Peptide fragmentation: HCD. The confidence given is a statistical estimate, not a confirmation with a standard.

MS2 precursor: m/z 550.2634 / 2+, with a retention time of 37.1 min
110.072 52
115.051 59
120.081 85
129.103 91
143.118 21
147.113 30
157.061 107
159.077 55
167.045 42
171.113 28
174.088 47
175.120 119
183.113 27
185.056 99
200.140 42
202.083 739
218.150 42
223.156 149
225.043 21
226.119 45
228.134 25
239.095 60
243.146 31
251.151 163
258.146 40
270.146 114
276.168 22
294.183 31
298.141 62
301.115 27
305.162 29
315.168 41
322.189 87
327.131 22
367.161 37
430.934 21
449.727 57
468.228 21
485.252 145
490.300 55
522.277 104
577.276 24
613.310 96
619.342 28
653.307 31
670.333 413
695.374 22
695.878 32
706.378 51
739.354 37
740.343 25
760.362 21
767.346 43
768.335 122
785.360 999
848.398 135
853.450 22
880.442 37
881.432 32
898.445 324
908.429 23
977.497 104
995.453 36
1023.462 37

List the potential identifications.
SNLN(+0.98)GQYFR
Estimated confidence: 99%

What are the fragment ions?
785.360 y6
202.083 b2
670.333 y5
898.445 y7
485.252 y3
768.335 y6-NH3
175.120 y1
185.056 b2-NH3
613.310 y4
322.189 y2
120.081 imm F
298.141 b3-NH3
449.727 y7(2+)
174.088 a2
200.140 internal NL-CO
315.168 b3
995.453 y8-NH3
653.307 y5-NH3
305.162 y2-NH3
301.115 internal N(+0.98)GQ
228.134 internal NL
468.228 y3-NH3

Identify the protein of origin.
Angiopoietin-related protein 4 (ANGPTL4, Q9BY76), residues 357 to 365.

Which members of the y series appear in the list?
y1, y2, y3, y4, y5, y6 and y7.